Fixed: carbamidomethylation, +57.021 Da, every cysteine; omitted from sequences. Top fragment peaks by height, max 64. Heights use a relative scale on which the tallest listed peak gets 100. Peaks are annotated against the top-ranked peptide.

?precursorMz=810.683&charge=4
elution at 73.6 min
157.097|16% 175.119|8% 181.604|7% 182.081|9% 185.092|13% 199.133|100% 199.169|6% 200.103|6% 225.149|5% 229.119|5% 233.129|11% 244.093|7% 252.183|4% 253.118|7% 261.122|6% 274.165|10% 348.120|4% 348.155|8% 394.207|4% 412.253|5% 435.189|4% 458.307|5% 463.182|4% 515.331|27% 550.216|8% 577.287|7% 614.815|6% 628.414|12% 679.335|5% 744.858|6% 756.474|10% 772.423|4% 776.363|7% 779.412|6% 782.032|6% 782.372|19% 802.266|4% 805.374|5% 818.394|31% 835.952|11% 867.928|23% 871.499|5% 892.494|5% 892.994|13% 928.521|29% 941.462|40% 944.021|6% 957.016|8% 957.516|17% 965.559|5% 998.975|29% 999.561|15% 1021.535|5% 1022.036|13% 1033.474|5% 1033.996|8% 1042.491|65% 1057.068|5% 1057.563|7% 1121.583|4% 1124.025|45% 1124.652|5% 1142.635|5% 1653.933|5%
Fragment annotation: 175.119 -> y1, 458.307 -> y4, 515.331 -> y5, 756.474 -> y7, 779.412 -> b14++, 835.952 -> b15++, 871.499 -> y8, 892.494 -> b16++, 928.521 -> y9, 957.016 -> b17++, 957.516 -> b17++ iso1, 999.561 -> y10, 1021.535 -> b18++
Peptide call: VLKSTVTGVEMFHQILEEAQAGDQLGALVR
Match confidence: 90%
Not ruled out: none
PTMs: none
Molecular formula: C142H235N39O45S
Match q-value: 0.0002
Measured neutral mass: 3238.703 Da

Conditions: organism=Drosophila melanogaster. TurboID proximity labeling in Drosophila ovaries was used to map the proximal proteome of the piRNA biogenesis endoribonuclease Zucchini (Zuc). Biotinylated peptides from ovaries expressing Zuc-TurboID were compared with a control TurboID construct, here a nuclear export signal (NES) TurboID. Experimental condition: material: ovary; extract: streptavidin-enriched biotinylated peptides. Proteins were proteolysed with trypsin. Fragmentation was carried out by HCD, with Orbitrap Eclipse as the instrument.